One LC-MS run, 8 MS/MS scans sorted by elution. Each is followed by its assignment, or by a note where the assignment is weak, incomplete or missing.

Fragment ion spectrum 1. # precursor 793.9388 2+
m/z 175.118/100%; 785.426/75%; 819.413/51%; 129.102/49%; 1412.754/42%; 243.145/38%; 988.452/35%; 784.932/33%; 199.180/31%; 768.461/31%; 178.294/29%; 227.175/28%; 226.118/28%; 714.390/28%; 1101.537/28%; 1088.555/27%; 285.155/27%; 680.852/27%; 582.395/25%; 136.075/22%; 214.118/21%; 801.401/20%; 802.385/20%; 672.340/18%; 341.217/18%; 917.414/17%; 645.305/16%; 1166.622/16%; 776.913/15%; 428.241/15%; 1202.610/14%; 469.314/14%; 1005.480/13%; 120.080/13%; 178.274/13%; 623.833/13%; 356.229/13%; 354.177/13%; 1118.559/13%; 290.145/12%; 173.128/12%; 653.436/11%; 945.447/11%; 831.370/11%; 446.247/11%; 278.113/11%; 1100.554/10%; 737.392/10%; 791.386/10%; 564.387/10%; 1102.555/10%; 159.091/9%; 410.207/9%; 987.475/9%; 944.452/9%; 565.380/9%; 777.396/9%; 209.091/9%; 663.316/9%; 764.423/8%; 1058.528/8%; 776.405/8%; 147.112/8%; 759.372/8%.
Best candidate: LLNKLADLMERDR [confident, 99%]
PTMs: none; Order not shown by the fragments: L8-E10
Marked peaks: 175.118 [y1 +R]; 290.145 [y2 +D]; 446.247 [y3 +R]; 819.413 [y6 +LME]; 410.207 [y6(2+)]; 1005.480 [y8 +AD]; 1118.559 [y9 +L]; 623.833 [y10(2+) +K]; 680.852 [y11(2+) +N]; 737.392 [y12(2+) +L]; 227.175 [b2 +LL]; 341.217 [b3 +N]; 469.314 [b4 +K]; 582.395 [b5 +L]; 653.436 [b6 +A]; 768.461 [b7 +D]; 1412.754 [b12]; 428.241 [y3-H2O]; 801.401 [y6-H2O]; 802.385 [y6-NH3]; 917.414 [y7-NH3]; 987.475 [y8-H2O]; 988.452 [y8-NH3]; 1100.554 [y9-H2O]; 1101.537 [y9-NH3]; 672.340 [y11-NH3(2+)]; 564.387 [b5-H2O]; 199.180 [a2]; 784.932 [precursor-H2O(2+)]; 785.426 [precursor-NH3(2+)]; 243.145 [NK internal]; 356.229 [LNK internal]

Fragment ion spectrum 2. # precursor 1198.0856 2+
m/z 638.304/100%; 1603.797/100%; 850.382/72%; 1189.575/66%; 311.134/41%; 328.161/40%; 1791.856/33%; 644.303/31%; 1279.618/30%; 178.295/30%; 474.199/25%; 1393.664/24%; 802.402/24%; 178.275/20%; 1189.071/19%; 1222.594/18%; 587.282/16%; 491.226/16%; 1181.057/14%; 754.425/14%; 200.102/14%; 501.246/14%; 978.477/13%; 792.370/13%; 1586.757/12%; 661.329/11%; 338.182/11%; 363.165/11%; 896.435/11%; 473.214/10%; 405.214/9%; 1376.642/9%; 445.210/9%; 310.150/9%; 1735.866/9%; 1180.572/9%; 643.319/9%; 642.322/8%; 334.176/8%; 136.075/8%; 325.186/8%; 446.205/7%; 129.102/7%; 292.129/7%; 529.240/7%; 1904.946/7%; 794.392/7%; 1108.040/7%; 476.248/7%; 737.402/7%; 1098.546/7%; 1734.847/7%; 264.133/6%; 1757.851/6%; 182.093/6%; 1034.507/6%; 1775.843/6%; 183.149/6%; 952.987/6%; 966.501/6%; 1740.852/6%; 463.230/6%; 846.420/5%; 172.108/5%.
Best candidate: QAQYLGMPINGPFKPDHYRY [confident, 99%]
PTMs: none; Order not shown by the fragments: Q1-A2, P8-I9, P12-F13, P15-D16, R19-Y20
Marked peaks: 338.182 [y2 +RY]; 501.246 [y3 +Y]; 638.304 [y4 +H]; 850.382 [y6 +PD]; 978.477 [y7 +K]; 1222.594 [y9 +PF]; 1279.618 [y10 +G]; 1393.664 [y11 +N]; 1603.797 [y13 +PI]; 802.402 [y13(2+)]; 1734.847 [y14 +M]; 1791.856 [y15 +G]; 896.435 [y15(2+)]; 1904.946 [y16 +L]; 1034.507 [y17(2+) +Y]; 1098.546 [y18(2+) +Q]; 200.102 [b2 +QA]; 328.161 [b3 +Q]; 491.226 [b4 +Y]; 661.329 [b6 +LG]; 792.370 [b7 +M]; 1757.851 [b16]; 1376.642 [y11-NH3]; 182.093 [b2-H2O]; 310.150 [b3-H2O]; 311.134 [b3-NH3]; 473.214 [b4-H2O]; 474.199 [b4-NH3]; 587.282 [b5-NH3]; 643.319 [b6-H2O]; 644.303 [b6-NH3]; 1740.852 [b16-NH3]; 172.108 [a2]; 463.230 [a4]; 1189.071 [precursor-H2O(2+)]; 1189.575 [precursor-NH3(2+)]; 264.133 [QY-CO internal]; 292.129 [QY internal]; 325.186 [PIN internal]; 334.176 [YLG internal]; 363.165 [AQY internal]; 405.214 [QYL internal]; 476.248 [AQYL internal]; 136.075 [Y immonium]

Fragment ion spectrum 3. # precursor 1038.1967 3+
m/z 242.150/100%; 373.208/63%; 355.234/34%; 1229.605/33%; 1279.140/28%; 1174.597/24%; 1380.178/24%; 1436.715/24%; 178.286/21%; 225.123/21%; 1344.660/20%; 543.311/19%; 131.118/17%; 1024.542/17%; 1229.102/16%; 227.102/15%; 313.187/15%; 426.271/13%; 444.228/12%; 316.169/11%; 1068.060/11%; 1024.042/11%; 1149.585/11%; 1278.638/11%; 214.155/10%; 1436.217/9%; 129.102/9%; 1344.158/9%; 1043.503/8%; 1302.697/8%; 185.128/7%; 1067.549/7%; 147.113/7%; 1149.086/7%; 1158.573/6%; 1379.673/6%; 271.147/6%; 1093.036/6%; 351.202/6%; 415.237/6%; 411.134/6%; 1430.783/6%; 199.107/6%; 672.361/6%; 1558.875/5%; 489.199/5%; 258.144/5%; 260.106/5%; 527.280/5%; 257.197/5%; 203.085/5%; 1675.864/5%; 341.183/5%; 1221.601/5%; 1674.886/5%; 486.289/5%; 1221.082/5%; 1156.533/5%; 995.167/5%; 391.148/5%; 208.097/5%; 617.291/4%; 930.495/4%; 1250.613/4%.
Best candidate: IQLAMVC(cam)YSPDFEKKKPEYLEGLPEK [confident, 99%]
PTMs: carbamidomethylation on C7; Order not shown by the fragments: I1-Q2, P10-E13, P17-L20, P24-E25
Marked peaks: 147.113 [y1 +K]; 373.208 [y3 +PE]; 486.289 [y4 +L]; 543.311 [y5 +G]; 672.361 [y6 +E]; 1174.597 [y10]; 1302.697 [y11 +K]; 1430.783 [y12 +K]; 1558.875 [y13 +K]; 1024.042 [y17(2+)]; 1067.549 [y18(2+) +S]; 1149.086 [y19(2+) +Y]; 1229.102 [y20(2+) +C(cam)]; 1278.638 [y21(2+) +V]; 1344.158 [y22(2+) +M]; 1379.673 [y23(2+) +A]; 1436.217 [y24(2+) +L]; 242.150 [b2 +IQ]; 355.234 [b3 +L]; 426.271 [b4 +A]; 129.102 [y1-H2O]; 258.144 [y2-H2O]; 930.495 [y8-H2O]; 225.123 [b2-NH3]; 214.155 [a2]; 185.128 [LA internal]; 199.107 [PE-CO internal]; 203.085 [AM internal]; 227.102 [PE internal]; 257.197 [KK internal]; 260.106 [VC(cam) internal]; 313.187 [QLA internal]; 316.169 [LAM internal]; 391.148 [MVC(cam) internal]; 411.134 [C(cam)YS internal]; 415.237 [LAMV internal]; 444.228 [QLAM internal]; 489.199 [PDFE internal]; 617.291 [PDFEK internal]; 1024.542 [y17(2+) iso1]; 1068.060 [y18(2+) iso1]; 1149.585 [y19(2+) iso1]; 1229.605 [y20(2+) iso1]; 1279.140 [y21(2+) iso1]; 1344.660 [y22(2+) iso1]; 1436.715 [y24(2+) iso1]

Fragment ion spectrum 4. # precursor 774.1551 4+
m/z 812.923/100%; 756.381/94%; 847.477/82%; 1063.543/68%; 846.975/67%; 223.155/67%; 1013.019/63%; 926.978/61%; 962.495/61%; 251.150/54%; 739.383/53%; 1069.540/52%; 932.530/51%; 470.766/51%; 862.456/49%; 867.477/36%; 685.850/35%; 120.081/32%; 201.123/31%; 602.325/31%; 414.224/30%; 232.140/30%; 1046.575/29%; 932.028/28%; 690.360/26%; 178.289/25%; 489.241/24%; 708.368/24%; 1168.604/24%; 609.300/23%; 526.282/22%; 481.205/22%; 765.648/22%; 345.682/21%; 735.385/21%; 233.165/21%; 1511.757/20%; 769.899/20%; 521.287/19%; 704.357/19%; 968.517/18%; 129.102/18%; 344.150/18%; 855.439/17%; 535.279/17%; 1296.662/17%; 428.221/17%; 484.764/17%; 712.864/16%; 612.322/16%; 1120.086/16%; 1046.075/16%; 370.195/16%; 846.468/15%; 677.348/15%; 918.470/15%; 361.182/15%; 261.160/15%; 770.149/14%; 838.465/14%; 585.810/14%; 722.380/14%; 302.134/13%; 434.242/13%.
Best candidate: HIDDKVFLTTAEVISQQVSDKHLQEGR [confident, 99%]
PTMs: none; Order not shown by the fragments: H1-I2, S19-D20, G26-R27
Marked peaks: 232.140 [y2 +GR]; 361.182 [y3 +E]; 489.241 [y4 +Q]; 602.325 [y5 +L]; 739.383 [y6 +H]; 370.195 [y6(2+)]; 867.477 [y7 +K]; 434.242 [y7(2+)]; 1069.540 [y9 +SD]; 1168.604 [y10 +V]; 1296.662 [y11 +Q]; 712.864 [y12(2+) +Q]; 1511.757 [y13 +S]; 756.381 [y13(2+)]; 812.923 [y14(2+) +I]; 862.456 [y15(2+) +V]; 926.978 [y16(2+) +E]; 962.495 [y17(2+) +A]; 1063.543 [y19(2+) +TT]; 1120.086 [y20(2+) +L]; 251.150 [b2 +HI]; 481.205 [b4 +DD]; 609.300 [b5 +K]; 708.368 [b6 +V]; 855.439 [b7 +F]; 428.221 [b7(2+)]; 968.517 [b8 +L]; 484.764 [b8(2+)]; 585.810 [b10(2+) +TT]; 685.850 [b12(2+) +AE]; 735.385 [b13(2+) +V]; 704.357 [y12-NH3(2+)]; 918.470 [y16-NH3(2+)]; 690.360 [b6-H2O]; 345.682 [b6-H2O(2+)]; 526.282 [b9-H2O(2+)]; 612.322 [b11-H2O(2+)]; 223.155 [a2]; 769.899 [precursor-NH3(4+)]; 201.123 [IS internal]; 233.165 [FL-CO internal]; 261.160 [FL internal]; 302.134 [TAE internal]; 120.081 [F immonium]; 770.149 [precursor-NH3(4+) iso1]

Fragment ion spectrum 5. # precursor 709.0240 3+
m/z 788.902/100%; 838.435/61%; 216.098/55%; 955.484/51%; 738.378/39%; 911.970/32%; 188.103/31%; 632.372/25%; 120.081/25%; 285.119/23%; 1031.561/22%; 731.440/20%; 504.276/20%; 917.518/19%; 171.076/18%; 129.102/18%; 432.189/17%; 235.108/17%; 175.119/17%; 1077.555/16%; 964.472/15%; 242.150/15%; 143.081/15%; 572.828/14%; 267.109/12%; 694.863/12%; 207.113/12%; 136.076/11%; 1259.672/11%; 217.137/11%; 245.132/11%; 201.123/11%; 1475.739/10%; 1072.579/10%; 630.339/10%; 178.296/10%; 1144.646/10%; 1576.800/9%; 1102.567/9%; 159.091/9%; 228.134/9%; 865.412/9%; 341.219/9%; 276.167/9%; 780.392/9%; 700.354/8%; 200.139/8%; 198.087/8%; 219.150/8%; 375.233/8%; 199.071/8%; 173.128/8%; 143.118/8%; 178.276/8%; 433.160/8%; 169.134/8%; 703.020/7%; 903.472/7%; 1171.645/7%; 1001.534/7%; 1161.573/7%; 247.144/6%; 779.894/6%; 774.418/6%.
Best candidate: NTSFVTSEDLNWVKEVTR [confident, 99%]
PTMs: none; Order not shown by the fragments: N1-T2
Marked peaks: 175.119 [y1 +R]; 276.167 [y2 +T]; 375.233 [y3 +V]; 504.276 [y4 +E]; 632.372 [y5 +K]; 731.440 [y6 +V]; 917.518 [y7 +W]; 1031.561 [y8 +N]; 1144.646 [y9 +L]; 572.828 [y9(2+)]; 1259.672 [y10 +D]; 630.339 [y10(2+)]; 694.863 [y11(2+) +E]; 1475.739 [y12 +S]; 738.378 [y12(2+)]; 1576.800 [y13 +T]; 788.902 [y13(2+)]; 838.435 [y14(2+) +V]; 911.970 [y15(2+) +F]; 955.484 [y16(2+) +S]; 216.098 [b2 +NT]; 779.894 [y13-H2O(2+)]; 780.392 [y13-NH3(2+)]; 198.087 [b2-H2O]; 199.071 [b2-NH3]; 285.119 [b3-H2O]; 432.189 [b4-H2O]; 188.103 [a2]; 703.020 [precursor-H2O(3+)]; 173.128 [VT-CO internal]; 200.139 [LN-CO internal]; 201.123 [VT internal]; 207.113 [SF-CO internal]; 219.150 [FV-CO internal]; 228.134 [LN internal]; 235.108 [SF internal]; 247.144 [FV internal]; 120.081 [F immonium]; 159.091 [W immonium]

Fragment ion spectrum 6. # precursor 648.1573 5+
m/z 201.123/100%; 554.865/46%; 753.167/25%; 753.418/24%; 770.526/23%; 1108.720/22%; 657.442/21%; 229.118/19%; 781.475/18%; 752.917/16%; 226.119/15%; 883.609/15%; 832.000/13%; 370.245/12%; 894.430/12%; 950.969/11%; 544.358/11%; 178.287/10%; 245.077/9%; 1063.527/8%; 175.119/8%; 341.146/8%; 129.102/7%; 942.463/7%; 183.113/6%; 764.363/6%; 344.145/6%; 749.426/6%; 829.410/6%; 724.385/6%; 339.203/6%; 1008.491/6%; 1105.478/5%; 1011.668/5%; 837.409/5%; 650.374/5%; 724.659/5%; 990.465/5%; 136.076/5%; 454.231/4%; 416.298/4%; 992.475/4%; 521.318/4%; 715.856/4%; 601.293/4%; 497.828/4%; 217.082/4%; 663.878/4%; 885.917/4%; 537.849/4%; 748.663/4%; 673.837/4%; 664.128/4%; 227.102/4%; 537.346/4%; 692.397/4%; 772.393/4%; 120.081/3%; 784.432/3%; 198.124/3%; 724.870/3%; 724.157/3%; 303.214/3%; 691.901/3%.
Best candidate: LC(cam)NYLSHHLTISPQSGNFRQLLLQRLK [tentative, 60%]
Marked peaks: 416.298 [y3 +RLK]; 544.358 [y4 +Q]; 657.442 [y5 +L]; 770.526 [y6 +L]; 883.609 [y7 +L]; 1011.668 [y8 +Q]; 129.102 [y1-H2O]; 497.828 [y8-NH3(2+)]; 120.081 [F immonium]; 136.076 [Y immonium]

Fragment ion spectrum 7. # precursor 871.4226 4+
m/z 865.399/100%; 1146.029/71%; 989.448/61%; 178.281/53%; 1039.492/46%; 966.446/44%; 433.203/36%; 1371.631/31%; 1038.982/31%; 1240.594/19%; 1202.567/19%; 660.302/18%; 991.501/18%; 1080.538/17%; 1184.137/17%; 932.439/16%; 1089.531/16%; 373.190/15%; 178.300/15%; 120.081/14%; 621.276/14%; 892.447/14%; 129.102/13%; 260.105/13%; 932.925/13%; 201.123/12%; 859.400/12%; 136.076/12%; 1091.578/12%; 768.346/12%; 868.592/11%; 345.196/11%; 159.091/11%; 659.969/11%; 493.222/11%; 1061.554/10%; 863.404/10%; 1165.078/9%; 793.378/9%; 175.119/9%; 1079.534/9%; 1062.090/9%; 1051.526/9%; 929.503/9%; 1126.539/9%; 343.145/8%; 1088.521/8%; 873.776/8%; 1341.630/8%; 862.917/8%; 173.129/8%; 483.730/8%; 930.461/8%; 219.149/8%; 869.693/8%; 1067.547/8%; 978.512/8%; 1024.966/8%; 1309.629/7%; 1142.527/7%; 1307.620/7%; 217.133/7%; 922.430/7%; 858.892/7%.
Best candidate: C(cam)TVFALASRHEEEWFNVVDLLTPFQSAC(cam)R [fairly confident, 90%]
PTMs: carbamidomethylation on C1 and carbamidomethylation on C28; Order not shown by the fragments: C1-W14, F15-N16, S26-C28
Marked peaks: 175.119 [y1 +R]; 493.222 [y4 +SAC(cam)]; 621.276 [y5 +Q]; 768.346 [y6 +F]; 865.399 [y7 +P]; 433.203 [y7(2+)]; 966.446 [y8 +T]; 483.730 [y8(2+)]; 1079.534 [y9 +L]; 858.892 [b14(2+)]; 989.448 [b16(2+) +FN]; 659.969 [b16(3+)]; 1038.982 [b17(2+) +V]; 1088.521 [b18(2+) +V]; 1146.029 [b19(2+) +D]; 1202.567 [b20(2+) +L]; 1309.629 [b22(2+) +LT]; 343.145 [b3-H2O]; 1126.539 [b10-NH3]; 173.129 [TV-CO internal]; 201.123 [TV internal]; 373.190 [PFQ internal]; 120.081 [F immonium]; 159.091 [W immonium]; 660.302 [b16(3+) iso1]; 859.400 [b14(2+) iso1]; 1039.492 [b17(2+) iso1]

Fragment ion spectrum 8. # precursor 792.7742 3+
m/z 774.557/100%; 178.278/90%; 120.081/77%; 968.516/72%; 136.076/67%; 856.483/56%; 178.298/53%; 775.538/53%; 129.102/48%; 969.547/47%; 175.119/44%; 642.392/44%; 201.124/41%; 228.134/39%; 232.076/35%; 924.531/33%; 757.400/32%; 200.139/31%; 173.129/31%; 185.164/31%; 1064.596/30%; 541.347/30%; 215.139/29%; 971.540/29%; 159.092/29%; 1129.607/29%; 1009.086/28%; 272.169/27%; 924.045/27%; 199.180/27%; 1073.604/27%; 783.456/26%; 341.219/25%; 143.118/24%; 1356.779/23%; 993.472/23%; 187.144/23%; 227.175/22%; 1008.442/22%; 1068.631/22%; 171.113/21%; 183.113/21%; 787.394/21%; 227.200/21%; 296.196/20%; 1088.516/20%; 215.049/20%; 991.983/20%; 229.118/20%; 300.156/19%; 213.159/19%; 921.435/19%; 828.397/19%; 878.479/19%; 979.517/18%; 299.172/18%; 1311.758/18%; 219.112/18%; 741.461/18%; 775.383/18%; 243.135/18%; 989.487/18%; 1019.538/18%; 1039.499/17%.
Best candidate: AC(cam)QGISVVIHTAAVIDVTGVIPR [confident, 99%]
PTMs: carbamidomethylation on C2; Order not shown by the fragments: A1-C2, G4-I5, S6-H10, T11-A13, V14-I15, G19-I21
Marked peaks: 175.119 [y1 +R]; 272.169 [y2 +P]; 541.347 [y5 +GVI]; 642.392 [y6 +T]; 741.461 [y7 +V]; 856.483 [y8 +D]; 1068.631 [y10 +VI]; 1311.758 [y13 +TAA]; 924.045 [y18(2+)]; 1009.086 [y20(2+) +GI]; 232.076 [b2 +AC(cam)]; 1064.596 [y21-NH3(2+)]

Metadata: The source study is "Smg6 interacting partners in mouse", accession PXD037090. This one is from Mus musculus. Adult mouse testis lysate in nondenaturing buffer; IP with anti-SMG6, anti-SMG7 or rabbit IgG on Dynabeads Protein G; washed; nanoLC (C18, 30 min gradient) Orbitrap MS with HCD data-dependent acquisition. Experimental condition: material: chromatoid body from testis; genotype: Smg6 germ-cell conditional knockout (Ngn3-Cre); extract: DDX4 immunoprecipitation (chromatoid body isolation). The peptides come from proteins digested with trypsin. The measurements used LTQ Orbitrap Elite as the mass spectrometer and HCD for fragmentation.